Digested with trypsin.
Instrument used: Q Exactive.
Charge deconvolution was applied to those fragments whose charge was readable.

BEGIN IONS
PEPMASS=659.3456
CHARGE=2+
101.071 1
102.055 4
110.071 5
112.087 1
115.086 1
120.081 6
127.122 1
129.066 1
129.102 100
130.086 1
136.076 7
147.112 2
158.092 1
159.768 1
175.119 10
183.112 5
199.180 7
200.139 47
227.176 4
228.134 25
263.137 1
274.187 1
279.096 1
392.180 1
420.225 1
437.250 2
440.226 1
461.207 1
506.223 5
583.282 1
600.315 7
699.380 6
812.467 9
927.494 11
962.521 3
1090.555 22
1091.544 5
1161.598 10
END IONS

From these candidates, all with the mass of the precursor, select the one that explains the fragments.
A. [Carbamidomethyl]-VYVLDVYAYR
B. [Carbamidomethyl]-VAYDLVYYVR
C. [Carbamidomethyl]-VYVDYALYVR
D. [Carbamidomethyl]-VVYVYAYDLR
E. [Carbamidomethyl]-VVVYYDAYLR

Best fit: B
b and y ions with a match: 2 for A, 11 for B, 4 for C, 2 for D and 2 for E.

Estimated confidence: 85%
Peak labels:
imm(R-NH3)	112.087
a1+	129.102
imm(Y)	136.076
y1-NH3+	158.092
y1+	175.119
a2+	200.139
b2+	228.134
int. VY	263.137
y2+	274.187
int. YD	279.096
int. YDL	392.180
y3-NH3+	420.225
y3+	437.250
b4+	506.223
y4-NH3+	583.282
y4+	600.315
y5+	699.380
y6+	812.467
y7+	927.494
y8+	1090.555
y9+	1161.598